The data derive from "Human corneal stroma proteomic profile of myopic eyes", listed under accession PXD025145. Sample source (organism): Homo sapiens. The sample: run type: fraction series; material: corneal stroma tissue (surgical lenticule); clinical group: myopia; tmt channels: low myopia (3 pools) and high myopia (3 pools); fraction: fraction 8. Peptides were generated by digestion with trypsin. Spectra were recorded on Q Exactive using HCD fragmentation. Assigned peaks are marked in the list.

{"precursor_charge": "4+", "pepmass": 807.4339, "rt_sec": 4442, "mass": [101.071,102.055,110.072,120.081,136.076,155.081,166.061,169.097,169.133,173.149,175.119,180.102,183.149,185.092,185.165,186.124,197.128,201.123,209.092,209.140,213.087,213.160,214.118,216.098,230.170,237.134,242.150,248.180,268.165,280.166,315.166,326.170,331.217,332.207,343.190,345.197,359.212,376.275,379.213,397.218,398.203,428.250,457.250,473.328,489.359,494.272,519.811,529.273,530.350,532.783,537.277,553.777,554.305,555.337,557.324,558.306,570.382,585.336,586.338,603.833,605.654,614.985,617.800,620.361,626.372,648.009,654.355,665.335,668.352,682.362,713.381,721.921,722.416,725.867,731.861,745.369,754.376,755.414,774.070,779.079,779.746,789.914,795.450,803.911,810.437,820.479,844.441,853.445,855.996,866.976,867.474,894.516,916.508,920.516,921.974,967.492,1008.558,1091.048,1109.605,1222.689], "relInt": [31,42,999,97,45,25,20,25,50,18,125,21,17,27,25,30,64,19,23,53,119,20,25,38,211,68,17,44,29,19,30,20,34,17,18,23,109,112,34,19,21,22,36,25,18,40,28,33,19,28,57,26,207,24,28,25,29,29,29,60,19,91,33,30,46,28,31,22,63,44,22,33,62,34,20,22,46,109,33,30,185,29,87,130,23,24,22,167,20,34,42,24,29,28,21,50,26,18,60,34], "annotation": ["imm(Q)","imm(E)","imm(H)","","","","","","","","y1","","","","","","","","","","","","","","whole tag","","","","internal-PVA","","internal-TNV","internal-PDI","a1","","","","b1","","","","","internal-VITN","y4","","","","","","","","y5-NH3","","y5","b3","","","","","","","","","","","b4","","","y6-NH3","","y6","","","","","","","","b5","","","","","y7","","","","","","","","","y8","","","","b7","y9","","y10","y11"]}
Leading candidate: [TMT6plex]-EPVAEPDIM[Oxidation]ATNGVVHVITNVLQPPANR
Confidence: fairly high
Could also be: [TMT6plex]-EPVAEPDIMATNGVVH[Oxidation]VITNVLQPPANR [very low]
Modifications: a TMT 6/10/11-plex tag on the N-terminus and oxidation on M9 | Monoisotopic mass: 3225.7019 Da | Error: +1.4 ppm